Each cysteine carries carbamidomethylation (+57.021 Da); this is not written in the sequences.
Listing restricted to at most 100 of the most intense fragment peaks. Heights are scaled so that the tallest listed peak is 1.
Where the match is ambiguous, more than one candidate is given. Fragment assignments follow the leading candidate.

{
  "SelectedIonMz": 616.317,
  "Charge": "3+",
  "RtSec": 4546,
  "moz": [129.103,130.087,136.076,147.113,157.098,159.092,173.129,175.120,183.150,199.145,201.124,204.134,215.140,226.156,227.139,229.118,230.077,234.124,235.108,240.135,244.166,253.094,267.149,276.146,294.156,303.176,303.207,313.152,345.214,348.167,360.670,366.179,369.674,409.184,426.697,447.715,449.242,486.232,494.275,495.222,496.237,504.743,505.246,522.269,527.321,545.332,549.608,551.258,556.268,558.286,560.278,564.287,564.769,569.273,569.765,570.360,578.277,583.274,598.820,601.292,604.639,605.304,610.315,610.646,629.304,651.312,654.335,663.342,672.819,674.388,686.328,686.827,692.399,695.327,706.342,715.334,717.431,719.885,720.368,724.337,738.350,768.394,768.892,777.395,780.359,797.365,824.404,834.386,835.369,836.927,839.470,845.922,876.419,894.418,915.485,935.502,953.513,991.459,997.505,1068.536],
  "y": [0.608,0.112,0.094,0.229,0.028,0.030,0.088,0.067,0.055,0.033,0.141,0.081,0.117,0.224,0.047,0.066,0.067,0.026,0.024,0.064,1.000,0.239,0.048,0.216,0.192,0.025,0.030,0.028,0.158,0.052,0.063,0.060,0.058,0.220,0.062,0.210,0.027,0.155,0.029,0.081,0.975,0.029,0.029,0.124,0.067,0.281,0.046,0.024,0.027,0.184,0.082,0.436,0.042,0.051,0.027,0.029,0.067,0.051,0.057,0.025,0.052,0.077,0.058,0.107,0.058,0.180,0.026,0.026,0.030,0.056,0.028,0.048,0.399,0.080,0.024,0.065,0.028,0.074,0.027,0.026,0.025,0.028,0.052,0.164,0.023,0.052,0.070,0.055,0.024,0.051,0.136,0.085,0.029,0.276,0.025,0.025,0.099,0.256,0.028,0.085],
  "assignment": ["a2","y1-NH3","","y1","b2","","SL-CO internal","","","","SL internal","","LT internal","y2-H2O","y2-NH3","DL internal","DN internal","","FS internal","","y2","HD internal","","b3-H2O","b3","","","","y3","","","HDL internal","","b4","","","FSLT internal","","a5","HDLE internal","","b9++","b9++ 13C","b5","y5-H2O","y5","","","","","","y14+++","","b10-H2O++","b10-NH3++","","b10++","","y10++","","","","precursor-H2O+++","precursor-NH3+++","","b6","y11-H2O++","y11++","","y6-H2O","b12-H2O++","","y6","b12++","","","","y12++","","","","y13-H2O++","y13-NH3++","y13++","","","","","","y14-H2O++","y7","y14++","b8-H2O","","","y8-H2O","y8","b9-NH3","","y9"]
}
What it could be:
- GVHDLEKDNFFSLTPK (prob. 99%)
Mods: none
Chemical formula: C84H127N21O26
Calculated monoisotopic mass: 1845.9261 Da
Share of listed intensity explained: 66%
From protein: Shugoshin 2 (SGO2, Q562F6)
Protein's organism: Homo sapiens
Precursor neutral mass: 1845.929 Da

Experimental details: The sample was sourced from Homo sapiens. Sample conditions: treatment: SP1 motif DNA; method: label-free; digestion: trypsin and LysC. Protease: trypsin. Ions fragmented via HCD.